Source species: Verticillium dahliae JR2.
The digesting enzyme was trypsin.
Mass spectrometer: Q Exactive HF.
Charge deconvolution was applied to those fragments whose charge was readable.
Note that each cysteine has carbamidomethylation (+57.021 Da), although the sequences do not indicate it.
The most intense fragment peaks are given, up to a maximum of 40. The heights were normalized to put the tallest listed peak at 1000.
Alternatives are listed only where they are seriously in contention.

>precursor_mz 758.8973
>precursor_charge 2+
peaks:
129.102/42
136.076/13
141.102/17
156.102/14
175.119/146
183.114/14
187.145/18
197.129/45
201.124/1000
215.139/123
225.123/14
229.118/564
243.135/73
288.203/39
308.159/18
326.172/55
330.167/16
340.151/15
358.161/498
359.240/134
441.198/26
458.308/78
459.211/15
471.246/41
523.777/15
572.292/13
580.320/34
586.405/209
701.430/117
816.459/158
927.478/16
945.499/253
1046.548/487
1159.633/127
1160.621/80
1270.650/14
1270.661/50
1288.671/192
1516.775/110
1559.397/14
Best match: DIELTEDDKVALR - 99%
Mods: none; Precursor mass error: +1.3 ppm; Backbone bonds with an ion: 11 of 12; Measured neutral mass: 1515.780 Da; Order taken from the database: D1-I2
What each peak is:
y1: 175.119
internal LT-CO: 187.145
internal LT-H2O: 197.129
a2: 201.124
internal LT: 215.139
internal IE-H2O: 225.123
b2: 229.118
internal IE: 243.135
y2: 288.203
a3: 330.167
b3-H2O: 340.151
b3: 358.161
y3: 359.240
y4: 458.308
internal LTED: 459.211
b4: 471.246
y9 2+: 523.777
b5: 572.292
y10 2+: 580.320
y5: 586.405
y6: 701.430
y7: 816.459
y8: 945.499
y9: 1046.548
y10: 1159.633
y11-H2O: 1270.661
y11: 1288.671